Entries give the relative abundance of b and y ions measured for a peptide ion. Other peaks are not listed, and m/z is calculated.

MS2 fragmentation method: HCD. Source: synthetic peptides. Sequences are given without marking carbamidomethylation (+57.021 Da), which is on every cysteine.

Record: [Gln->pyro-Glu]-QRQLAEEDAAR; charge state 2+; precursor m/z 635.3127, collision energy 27
175.119|33.0 (y1)
246.156|3.0 (y2)
268.140|29.0 (b2)
317.193|100.0 (y3)
396.199|4.0 (b3)
432.220|14.0 (y4)
477.220|5.0 (b8²⁺)
509.283|5.0 (b4)
561.263|23.0 (y5)
580.320|6.0 (b5)
690.305|14.0 (y6)
709.363|16.0 (b6)
761.342|21.0 (y7)
838.405|11.0 (b7)
874.427|10.0 (y8)
953.432|79.0 (b8)
1002.485|21.0 (y9)
1024.469|12.0 (b9)
1095.506|20.0 (b10)

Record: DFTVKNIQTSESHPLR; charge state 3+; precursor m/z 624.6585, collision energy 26
175.119|5.0 (y1)
263.103|40.0 (b2)
305.177|15.0 (y5²⁺)
364.150|30.0 (b3)
385.256|75.0 (y3)
413.214|15.0 (y7²⁺)
463.219|10.0 (b4)
463.738|30.0 (y8²⁺)
473.753|5.0 (b8²⁺)
522.315|30.0 (y4)
524.277|15.0 (b9²⁺)
527.767|10.0 (y9²⁺)
609.347|35.0 (y5)
641.331|25.0 (y11²⁺)
705.378|100.0 (y12²⁺)
738.389|25.0 (y6)
744.360|25.0 (b13²⁺)
754.913|45.0 (y13²⁺)
805.436|90.0 (y14²⁺)
818.441|25.0 (b7)
825.421|40.0 (y7)
926.469|60.0 (y8)
946.499|15.0 (b8)
1054.528|10.0 (y9)

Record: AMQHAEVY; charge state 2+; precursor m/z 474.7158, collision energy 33
182.081|96.0 (y1)
203.085|5.0 (b2)
281.150|12.0 (y2)
331.143|4.0 (b3)
334.645|4.0 (b6²⁺)
468.202|26.0 (b4)
539.240|39.0 (b5)
618.288|2.0 (y5)
668.282|100.0 (b6)
767.350|20.0 (b7)

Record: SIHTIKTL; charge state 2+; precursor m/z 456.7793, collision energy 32
132.102|37.4 (y1)
201.123|18.1 (b2)
233.150|59.0 (y2)
338.182|61.4 (b3)
356.721|100.0 (y6²⁺)
361.245|37.4 (y3)
391.232|28.9 (b7²⁺)
439.230|49.4 (b4)
474.329|12.0 (y4)
552.314|15.7 (b5)
575.376|28.9 (y5)
712.435|37.4 (y6)

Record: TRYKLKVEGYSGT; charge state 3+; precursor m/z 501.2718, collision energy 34
120.066|100.0 (y1)
177.087|29.5 (y2)
258.156|11.5 (b2)
331.703|5.1 (b5²⁺)
395.750|30.8 (b6²⁺)
421.219|10.3 (b3)
445.285|17.9 (b7²⁺)
509.806|16.7 (b8²⁺)
538.317|24.4 (b9²⁺)
549.314|28.2 (b4)
619.848|61.5 (b10²⁺)
662.398|25.6 (b5)
663.364|38.5 (b11²⁺)
691.875|32.1 (b12²⁺)
700.880|5.1 (y12²⁺)
790.493|14.1 (b6)
889.562|6.4 (b7)
1018.604|3.8 (b8)
1075.626|2.6 (b9)

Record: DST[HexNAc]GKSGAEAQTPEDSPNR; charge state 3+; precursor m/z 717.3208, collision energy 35
386.215|24.0 (y3)
407.688|15.0 (y7²⁺)
473.247|93.0 (y4)
588.274|16.0 (y5)
717.316|15.0 (y6)
814.369|100.0 (y7)
915.417|33.0 (y8)
974.448|49.0 (y17²⁺)
1043.475|10.0 (y9)
1114.512|27.0 (y10)
1243.555|26.0 (y11)
1371.614|26.0 (y13)
1458.646|43.0 (y14)

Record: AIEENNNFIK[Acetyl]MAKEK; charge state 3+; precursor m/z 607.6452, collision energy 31
147.113|25.0 (y1)
185.128|76.0 (b2)
276.155|27.0 (y2)
404.250|25.0 (y3)
475.287|31.0 (y4)
606.328|59.0 (y5)
632.840|21.0 (y10²⁺)
689.861|43.0 (y11²⁺)
754.382|26.0 (y12²⁺)
776.433|93.0 (y6)
818.904|100.0 (y13²⁺)
889.518|56.0 (y7)
1036.586|40.0 (y8)
1150.629|13.0 (y9)

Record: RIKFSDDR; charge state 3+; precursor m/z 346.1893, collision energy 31
175.119|40.0 (y1)
270.192|24.0 (b2)
273.182|14.0 (b4²⁺)
290.146|100.0 (y2)
398.287|47.0 (b3)
405.173|18.0 (y3)
492.205|63.0 (y4)
639.273|18.0 (y5)

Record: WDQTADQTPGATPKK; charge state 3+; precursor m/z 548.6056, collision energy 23
147.113|3.1 (y1)
302.114|10.2 (b2)
349.713|86.7 (y7²⁺)
372.261|5.1 (y3)
400.237|7.1 (y8²⁺)
430.172|5.1 (b3)
464.267|4.1 (y9²⁺)
473.308|3.1 (y4)
521.780|5.1 (y10²⁺)
557.299|6.1 (y11²⁺)
601.367|9.2 (y6)
602.257|6.1 (b5)
607.822|13.3 (y12²⁺)
671.852|26.5 (y13²⁺)
698.420|100.0 (y7)
717.284|9.2 (b6)
729.365|31.6 (y14²⁺)
799.467|6.1 (y8)
845.342|13.3 (b7)
946.390|8.2 (b8)